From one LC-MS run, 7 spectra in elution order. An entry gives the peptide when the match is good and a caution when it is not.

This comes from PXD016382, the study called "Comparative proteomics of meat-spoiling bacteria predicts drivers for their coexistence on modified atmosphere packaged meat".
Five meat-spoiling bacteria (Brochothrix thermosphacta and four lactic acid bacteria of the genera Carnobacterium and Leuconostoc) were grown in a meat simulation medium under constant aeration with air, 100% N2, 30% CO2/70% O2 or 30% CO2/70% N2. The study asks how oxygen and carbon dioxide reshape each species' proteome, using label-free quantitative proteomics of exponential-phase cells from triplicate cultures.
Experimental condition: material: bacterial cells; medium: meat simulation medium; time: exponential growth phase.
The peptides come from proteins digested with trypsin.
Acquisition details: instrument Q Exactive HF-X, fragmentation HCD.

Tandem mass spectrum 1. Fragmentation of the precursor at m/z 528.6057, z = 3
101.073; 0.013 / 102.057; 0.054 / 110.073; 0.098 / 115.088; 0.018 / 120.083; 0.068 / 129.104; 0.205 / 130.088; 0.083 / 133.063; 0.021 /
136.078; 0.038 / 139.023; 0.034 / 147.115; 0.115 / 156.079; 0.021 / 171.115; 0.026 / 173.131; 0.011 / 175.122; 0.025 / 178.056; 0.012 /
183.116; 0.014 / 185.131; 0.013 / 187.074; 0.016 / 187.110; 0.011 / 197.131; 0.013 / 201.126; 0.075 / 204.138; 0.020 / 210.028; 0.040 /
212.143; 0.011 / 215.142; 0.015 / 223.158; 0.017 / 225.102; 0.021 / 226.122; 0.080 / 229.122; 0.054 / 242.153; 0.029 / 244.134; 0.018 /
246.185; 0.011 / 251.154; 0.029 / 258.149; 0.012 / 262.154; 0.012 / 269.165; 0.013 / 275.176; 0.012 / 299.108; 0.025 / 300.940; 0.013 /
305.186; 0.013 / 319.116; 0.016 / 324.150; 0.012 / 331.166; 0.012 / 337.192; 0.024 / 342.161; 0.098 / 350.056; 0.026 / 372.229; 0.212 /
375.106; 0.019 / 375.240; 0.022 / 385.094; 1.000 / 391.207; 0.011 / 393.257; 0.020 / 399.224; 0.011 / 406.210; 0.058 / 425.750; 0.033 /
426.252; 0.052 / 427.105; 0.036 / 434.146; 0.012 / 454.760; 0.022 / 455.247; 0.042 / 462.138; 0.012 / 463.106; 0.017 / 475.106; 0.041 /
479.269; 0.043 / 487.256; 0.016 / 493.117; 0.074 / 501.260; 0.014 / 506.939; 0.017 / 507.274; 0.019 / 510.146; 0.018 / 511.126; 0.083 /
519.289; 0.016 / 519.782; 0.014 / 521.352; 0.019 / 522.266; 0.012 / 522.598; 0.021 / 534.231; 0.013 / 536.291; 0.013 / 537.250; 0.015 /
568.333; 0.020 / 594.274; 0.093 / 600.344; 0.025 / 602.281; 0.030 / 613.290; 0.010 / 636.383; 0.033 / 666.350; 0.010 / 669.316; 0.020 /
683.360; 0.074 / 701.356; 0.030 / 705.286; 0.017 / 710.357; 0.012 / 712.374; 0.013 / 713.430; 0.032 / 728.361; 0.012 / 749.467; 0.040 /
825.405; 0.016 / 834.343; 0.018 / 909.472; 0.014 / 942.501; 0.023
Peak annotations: Imm-E 102.057; Imm-F 120.083; y1-H2O 129.104; y1-NH3 130.088; y1 147.115; y3++ 197.131; b2-CH4SO 212.143; y2 246.185; y6++ 375.240; y3 393.257; precursor-CH4SO+++ 506.939; precursor-CH4SO+++ isotope 507.274; y4 521.352; precursor-H2O+++ 522.266; precursor-NH3+++ 522.598; b4 534.231; y5 636.383; b11++ 669.316; y6 749.467; b7 834.343
Best match: KM[Oxidation]EENGELDKFVK isolated at M+1 - 90%

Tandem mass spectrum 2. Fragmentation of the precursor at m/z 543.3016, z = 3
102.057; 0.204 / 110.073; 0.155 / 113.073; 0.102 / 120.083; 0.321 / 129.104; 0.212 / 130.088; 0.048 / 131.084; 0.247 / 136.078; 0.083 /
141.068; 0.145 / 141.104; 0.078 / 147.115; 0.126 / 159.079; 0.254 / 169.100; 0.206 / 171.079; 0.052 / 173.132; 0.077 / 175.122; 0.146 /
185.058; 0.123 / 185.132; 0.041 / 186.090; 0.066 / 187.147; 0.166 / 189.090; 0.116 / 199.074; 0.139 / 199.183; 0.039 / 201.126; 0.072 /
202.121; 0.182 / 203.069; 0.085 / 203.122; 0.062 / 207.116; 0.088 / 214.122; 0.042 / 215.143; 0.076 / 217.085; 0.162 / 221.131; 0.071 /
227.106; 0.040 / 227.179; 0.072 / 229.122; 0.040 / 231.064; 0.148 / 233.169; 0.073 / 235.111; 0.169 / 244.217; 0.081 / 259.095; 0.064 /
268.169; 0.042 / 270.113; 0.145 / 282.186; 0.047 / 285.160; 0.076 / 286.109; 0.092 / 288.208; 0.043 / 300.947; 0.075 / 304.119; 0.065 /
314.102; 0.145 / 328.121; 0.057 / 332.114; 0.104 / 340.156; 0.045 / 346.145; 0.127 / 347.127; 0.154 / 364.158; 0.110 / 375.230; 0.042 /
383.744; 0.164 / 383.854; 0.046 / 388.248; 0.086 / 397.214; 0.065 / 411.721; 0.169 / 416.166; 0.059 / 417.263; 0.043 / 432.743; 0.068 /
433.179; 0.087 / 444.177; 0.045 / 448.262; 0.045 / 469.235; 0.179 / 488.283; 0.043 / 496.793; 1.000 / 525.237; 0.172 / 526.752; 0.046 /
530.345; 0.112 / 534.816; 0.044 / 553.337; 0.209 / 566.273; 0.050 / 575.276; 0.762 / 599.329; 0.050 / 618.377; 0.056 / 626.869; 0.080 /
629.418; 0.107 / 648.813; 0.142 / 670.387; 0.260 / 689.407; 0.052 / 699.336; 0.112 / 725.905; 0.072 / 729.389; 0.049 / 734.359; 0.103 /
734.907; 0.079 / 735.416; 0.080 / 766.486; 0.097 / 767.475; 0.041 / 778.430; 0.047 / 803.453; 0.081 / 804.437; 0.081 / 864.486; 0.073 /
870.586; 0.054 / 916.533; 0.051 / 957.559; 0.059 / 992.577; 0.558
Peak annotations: Imm-E 102.057; Imm-H 110.073; Imm-F 120.083; y1-H2O 129.104; y1-NH3 130.088; a2 131.084; b2-H2O 141.068; y1 147.115; b2 159.079; b3-H2O 270.113; int(SES-H2O) 286.109; int(SES) 304.119; int(ESF-H2O) 346.145; int(ESF) 364.158; y6-NH3++ 375.230; y6++ 383.744; y3 417.263; y7++ 448.262; y8-NH3++ 488.283; y8++ 496.793; y4 530.345; y9++ 553.337; y10++ 626.869; y5 629.418; y11++ 670.387; y12-H2O++ 725.905; y12++ 734.907; y6 766.486; y13++ 778.430; y8 992.577
Best match: ASESFIPEHVLNRK isolated at M+1 - 99%

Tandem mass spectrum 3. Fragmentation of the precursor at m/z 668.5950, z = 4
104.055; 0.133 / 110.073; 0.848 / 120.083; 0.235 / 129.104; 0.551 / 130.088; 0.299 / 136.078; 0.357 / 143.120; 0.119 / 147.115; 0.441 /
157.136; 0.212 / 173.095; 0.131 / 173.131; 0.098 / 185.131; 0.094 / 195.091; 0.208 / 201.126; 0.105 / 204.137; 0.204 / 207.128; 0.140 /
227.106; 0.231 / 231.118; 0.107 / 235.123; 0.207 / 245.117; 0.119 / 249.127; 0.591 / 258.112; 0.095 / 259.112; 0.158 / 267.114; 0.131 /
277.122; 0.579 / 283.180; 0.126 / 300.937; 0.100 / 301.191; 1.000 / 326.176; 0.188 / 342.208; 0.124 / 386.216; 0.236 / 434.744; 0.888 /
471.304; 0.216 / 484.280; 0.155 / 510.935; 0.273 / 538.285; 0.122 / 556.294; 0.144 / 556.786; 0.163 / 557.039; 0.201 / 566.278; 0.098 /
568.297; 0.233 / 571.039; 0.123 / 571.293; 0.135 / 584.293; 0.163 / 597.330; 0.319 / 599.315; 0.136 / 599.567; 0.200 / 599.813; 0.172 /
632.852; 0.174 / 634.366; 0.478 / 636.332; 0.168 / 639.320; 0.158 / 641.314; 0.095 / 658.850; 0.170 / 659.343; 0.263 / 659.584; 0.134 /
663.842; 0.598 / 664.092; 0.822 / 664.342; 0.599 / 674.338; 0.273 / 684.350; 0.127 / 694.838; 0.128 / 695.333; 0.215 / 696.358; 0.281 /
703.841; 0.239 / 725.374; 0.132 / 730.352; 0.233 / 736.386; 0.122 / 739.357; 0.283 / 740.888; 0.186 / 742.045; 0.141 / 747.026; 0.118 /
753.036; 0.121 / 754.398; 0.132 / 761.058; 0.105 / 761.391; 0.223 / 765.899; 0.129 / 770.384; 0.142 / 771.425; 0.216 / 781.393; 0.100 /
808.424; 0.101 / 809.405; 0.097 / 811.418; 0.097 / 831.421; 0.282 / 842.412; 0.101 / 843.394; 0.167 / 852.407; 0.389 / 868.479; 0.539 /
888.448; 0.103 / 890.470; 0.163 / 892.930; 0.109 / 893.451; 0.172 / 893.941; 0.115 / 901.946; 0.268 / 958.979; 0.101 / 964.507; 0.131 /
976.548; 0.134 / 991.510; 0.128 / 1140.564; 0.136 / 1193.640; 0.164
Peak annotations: Imm-M 104.055; Imm-H 110.073; Imm-F 120.083; y1-H2O 129.104; y1-NH3 130.088; Imm-Y 136.078; y1 147.115; int(GH) 195.091; y2 204.137; int(PH-CO) 207.128; int(PE) 227.106; int(PH) 235.123; a2 249.127; b2-H2O 259.112; int(HE) 267.114; b2 277.122; y3-H2O 283.180; y3 301.191; int(PEV) 326.176; y7++ 386.216; y8++ 434.744; y5 471.304; y9++ 484.280; y14+++ 510.935; a5 556.294; b5-H2O 566.278; int(PHYGL) 568.297; y22++++ 571.039; y22++++ isotope 571.293; b5 584.293; y11++ 597.330; y23++++ 599.315; y23++++ isotope 599.567; y23++++ 2nd isotope 599.813; y12++ 632.852; y6 634.366; b12++ 639.320; b6 641.314; precursor-H2O++++ 663.842; precursor-NH3++++ 664.092; precursor-NH3++++ isotope 664.342; b13-H2O++ 694.838; b13-H2O++ isotope 695.333; y20+++ 696.358; b13++ 703.841; b14-H2O++ 730.352; b7-H2O 736.386; b14++ 739.357; y21+++ 742.045; b21+++ 753.036; b7 754.398; y22+++ 761.058; y22+++ isotope 761.391; y14++ 765.899; y7 771.425; b8 811.418; y15++ 831.421; b16-H2O++ 843.394; b16++ 852.407; y8 868.479; b9-H2O 890.470; b17-H2O++ 892.930; b17++ 901.946; y18++ 958.979; b10-H2O 991.510; b11 1140.564; y11 1193.640
Best match: EFIGHGIGPTMHEAPEVPHYGLPGK isolated at M+1 - 99%

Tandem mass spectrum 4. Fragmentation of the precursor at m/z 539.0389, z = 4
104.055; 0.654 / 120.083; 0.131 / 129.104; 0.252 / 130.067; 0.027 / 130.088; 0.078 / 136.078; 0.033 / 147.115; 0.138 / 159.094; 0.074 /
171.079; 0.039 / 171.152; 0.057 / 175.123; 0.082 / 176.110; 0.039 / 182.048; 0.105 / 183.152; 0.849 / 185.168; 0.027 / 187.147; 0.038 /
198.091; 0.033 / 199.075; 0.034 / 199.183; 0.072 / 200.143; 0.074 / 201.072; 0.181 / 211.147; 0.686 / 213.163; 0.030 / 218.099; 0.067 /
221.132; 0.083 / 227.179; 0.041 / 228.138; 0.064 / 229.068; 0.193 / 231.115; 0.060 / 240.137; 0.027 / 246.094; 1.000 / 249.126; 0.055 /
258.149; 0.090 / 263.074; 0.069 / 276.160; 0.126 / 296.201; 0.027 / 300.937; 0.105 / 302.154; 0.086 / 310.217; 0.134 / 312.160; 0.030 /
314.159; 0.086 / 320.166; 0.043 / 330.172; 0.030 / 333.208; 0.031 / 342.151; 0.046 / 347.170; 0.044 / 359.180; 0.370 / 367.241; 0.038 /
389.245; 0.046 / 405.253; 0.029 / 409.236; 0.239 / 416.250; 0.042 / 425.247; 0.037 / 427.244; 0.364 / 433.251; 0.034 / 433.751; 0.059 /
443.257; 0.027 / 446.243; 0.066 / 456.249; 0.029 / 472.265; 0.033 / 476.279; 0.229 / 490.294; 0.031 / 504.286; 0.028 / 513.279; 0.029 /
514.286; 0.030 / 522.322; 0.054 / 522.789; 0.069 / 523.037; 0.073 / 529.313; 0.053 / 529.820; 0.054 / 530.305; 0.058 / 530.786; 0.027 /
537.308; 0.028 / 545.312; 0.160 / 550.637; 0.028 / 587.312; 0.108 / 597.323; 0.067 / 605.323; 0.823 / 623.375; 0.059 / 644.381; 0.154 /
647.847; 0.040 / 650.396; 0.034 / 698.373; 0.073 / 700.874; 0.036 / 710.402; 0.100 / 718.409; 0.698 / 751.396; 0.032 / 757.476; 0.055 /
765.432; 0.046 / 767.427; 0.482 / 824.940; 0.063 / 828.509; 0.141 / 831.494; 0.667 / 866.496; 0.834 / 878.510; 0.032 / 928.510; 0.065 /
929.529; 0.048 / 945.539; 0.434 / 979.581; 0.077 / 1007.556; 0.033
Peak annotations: Imm-M 104.055; Imm-F 120.083; y1-H2O 129.104; y1-NH3 130.088; y1 147.115; Imm-W 159.094; b2-CH4SO 199.075; y2-H2O 258.149; b2 263.074; y2 276.160; b3-CH4SO 312.160; y4-H2O 504.286; precursor-CH4SO++++ 522.789; precursor-CH4SO++++ isotope 523.037; b5-CH4SO 537.308; y9++ 597.323; y10++ 647.847; y5 650.396; y11++ 698.373; y6 765.432; y14++ 824.940; y7 878.510; y16++ 945.539; y8 1007.556
Best match: DM[Oxidation]IKPGVTTWEIDKFVEK isolated at M+1 - 98%

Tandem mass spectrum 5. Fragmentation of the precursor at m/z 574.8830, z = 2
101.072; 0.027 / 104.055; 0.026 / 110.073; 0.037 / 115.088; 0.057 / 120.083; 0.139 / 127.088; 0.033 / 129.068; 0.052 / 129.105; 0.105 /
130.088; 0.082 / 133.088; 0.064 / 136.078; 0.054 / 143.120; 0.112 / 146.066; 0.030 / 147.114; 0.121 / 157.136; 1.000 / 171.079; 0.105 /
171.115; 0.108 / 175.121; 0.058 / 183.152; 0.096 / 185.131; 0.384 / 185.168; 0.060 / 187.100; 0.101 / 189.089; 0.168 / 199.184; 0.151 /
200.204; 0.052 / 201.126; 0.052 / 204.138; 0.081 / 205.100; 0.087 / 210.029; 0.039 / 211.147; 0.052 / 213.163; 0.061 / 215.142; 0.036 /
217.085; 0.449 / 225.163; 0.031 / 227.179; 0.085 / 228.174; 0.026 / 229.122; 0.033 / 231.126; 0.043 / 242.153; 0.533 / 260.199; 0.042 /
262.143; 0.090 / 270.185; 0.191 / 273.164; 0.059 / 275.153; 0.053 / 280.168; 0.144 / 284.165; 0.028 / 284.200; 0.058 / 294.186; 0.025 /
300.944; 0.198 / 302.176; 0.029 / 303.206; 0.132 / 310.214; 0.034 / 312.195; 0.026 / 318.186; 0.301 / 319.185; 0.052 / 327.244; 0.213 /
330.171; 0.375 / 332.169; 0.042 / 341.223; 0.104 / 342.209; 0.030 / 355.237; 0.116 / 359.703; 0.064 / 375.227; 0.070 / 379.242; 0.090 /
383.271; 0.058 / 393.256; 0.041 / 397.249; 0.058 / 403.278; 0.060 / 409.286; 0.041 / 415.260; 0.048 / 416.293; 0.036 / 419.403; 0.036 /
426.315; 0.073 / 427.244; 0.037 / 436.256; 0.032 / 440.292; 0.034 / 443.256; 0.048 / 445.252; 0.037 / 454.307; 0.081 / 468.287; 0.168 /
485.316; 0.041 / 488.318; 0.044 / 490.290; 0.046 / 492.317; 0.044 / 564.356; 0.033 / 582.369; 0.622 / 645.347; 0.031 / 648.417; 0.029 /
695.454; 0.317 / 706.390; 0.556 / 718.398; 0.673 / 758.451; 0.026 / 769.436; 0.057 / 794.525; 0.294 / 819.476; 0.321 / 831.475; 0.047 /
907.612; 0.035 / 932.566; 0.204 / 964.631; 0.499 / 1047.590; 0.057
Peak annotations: y1-H2O 129.105; y1-NH3 130.088; y1 147.114; a2 157.136; b2 185.131; y2 204.138; b3 242.153; int(GLV) 270.185; int(LPS[Dehydrated]) 280.168; int(IGL) 284.200; y3 303.206; a4 327.244; b4 355.237; int(VLPS[Dehydrated]) 379.242; int(IGLV) 383.271; int(LPS[Dehydrated]L) 393.256; y4 416.293; a5 426.315; b5 454.307; y5-NH3 468.287; y5 485.316; y6-H2O 564.356; y6 582.369; y7 695.454; y8 794.525; y9 907.612; y10 964.631
Best match: AIGLVLPS[Dehydrated]LVGK - 90%

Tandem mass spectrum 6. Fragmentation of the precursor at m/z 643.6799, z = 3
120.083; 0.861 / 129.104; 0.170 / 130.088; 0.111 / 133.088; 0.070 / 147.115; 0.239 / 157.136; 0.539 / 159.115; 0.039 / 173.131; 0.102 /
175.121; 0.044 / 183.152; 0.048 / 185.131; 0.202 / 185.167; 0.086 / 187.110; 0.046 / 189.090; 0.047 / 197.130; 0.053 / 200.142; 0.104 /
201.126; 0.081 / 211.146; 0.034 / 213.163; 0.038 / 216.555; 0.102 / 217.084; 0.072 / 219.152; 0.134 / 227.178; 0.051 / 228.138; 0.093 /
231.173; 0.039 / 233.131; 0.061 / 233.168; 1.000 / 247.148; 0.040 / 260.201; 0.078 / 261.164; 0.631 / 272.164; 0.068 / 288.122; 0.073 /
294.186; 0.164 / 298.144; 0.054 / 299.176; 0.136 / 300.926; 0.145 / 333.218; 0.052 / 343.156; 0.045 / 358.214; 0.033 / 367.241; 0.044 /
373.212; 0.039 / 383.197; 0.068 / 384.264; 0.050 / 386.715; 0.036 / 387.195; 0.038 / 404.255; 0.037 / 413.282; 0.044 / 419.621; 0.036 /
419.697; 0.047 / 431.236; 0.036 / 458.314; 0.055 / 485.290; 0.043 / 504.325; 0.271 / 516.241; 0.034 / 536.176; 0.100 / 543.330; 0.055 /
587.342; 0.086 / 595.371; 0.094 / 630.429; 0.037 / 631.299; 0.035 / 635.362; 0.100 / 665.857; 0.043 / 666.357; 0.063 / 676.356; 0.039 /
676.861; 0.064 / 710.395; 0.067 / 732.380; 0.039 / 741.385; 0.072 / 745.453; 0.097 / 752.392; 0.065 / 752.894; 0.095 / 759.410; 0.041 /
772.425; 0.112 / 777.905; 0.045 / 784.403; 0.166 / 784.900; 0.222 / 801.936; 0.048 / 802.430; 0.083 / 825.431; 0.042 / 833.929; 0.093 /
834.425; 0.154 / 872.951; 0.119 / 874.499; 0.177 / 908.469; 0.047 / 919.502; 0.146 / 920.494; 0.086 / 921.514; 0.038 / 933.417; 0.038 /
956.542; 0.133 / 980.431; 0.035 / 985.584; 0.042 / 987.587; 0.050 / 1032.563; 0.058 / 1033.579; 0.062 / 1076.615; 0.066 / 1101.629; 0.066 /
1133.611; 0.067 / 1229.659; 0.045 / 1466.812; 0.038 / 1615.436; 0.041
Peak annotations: Imm-F 120.083; y1-H2O 129.104; y1-NH3 130.088; y1 147.115; a2 233.168; b2 261.164; int(SEA) 288.122; y2 294.186; int(PLF) 358.214; y6++ 386.715; y4 504.325; y5 635.362; y11++ 676.356; y11++ isotope 676.861; y13-CH4SO++ 752.392; y13-CH4SO++ isotope 752.894; y6 772.425; y13++ 784.403; y13++ isotope 784.900; y14-NH3++ 825.431; y14++ 833.929; y14++ isotope 834.425; y7 919.502; y8 1032.563; y9 1133.611
Best match: LFVSEAM[Oxidation]TIFHMPLFK isolated at M+2 - 99%

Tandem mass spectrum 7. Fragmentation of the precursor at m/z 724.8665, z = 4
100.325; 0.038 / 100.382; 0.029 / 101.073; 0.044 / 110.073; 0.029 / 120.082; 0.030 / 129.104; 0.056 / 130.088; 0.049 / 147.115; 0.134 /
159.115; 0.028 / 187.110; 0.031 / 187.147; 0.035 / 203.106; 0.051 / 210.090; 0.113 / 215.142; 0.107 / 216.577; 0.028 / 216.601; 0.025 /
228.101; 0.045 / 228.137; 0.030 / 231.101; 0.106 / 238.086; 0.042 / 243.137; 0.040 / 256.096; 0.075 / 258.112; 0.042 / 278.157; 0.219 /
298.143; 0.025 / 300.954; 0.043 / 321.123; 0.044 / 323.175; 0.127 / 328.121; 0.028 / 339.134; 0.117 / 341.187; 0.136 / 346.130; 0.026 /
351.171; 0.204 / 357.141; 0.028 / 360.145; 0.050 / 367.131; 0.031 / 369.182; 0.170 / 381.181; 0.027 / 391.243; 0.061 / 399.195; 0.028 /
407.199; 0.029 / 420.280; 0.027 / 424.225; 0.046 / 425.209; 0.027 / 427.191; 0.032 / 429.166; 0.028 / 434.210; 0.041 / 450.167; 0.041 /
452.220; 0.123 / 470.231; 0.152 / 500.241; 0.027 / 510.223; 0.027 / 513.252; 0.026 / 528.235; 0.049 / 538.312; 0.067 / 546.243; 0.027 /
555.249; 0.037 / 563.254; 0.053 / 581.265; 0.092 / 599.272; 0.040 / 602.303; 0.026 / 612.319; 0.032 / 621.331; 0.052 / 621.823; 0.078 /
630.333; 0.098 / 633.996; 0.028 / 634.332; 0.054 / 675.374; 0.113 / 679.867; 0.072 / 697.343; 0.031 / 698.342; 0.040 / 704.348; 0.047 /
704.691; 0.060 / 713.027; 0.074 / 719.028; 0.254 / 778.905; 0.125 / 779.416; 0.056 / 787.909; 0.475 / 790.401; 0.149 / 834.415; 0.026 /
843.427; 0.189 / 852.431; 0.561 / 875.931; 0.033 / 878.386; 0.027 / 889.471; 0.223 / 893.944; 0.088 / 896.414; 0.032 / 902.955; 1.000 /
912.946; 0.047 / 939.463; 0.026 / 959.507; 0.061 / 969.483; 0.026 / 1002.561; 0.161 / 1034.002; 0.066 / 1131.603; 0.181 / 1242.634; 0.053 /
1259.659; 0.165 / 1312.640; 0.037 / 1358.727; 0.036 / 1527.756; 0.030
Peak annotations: a1 101.073; Imm-H 110.073; Imm-F 120.082; y1-H2O 129.104; y1-NH3 130.088; y1 147.115; y5 634.332; b6-H2O 697.343; b6-H2O isotope 698.342; y15++ 912.946; y16++ 969.483; y17++ 1034.002; y11 1312.640
Best match: QMLDQVLEIFDIHPTHDLDIMQDK isolated at M+2 - 80% or anything else - 20%